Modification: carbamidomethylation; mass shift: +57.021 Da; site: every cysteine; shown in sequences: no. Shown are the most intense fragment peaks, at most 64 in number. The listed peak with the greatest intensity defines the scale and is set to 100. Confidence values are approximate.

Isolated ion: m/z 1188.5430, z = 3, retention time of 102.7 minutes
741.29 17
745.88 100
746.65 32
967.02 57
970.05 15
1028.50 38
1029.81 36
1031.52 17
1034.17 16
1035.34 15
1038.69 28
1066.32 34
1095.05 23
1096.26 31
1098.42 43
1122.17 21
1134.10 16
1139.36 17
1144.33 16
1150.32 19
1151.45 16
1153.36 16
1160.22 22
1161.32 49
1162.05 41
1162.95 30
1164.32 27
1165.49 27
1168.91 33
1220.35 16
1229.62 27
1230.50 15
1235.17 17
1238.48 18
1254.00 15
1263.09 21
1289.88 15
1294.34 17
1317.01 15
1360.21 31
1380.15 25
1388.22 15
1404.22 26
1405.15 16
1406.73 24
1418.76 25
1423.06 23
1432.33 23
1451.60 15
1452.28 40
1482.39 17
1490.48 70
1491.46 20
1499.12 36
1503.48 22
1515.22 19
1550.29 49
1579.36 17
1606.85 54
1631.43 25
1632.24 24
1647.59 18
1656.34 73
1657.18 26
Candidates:
  LNEIDFYEAFMEEPMTIPDKPNSEEEIVSF - 90%
Modifications: none
Mass error: +0.7 ppm
Neutral mass: 3562.607 Da
Peptide ends: one end was not made by the enzyme
Order taken from the database: L1-A9, P14-I17, P18-E26, S29-F30
Assigned peaks: y13²⁺ at 745.88; y17²⁺ at 967.02; b17-H2O²⁺ at 1028.50; y18²⁺ at 1031.52; y19²⁺ at 1096.26; y20²⁺ at 1161.32; y21²⁺ at 1235.17; y25²⁺ or y13 at 1490.48; b26²⁺ at 1550.29; b27²⁺ at 1606.85; b28²⁺ at 1656.34

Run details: enzyme=trypsin. Fragmentation type: CID. Fragment m/z values are accurate only to about 0.5.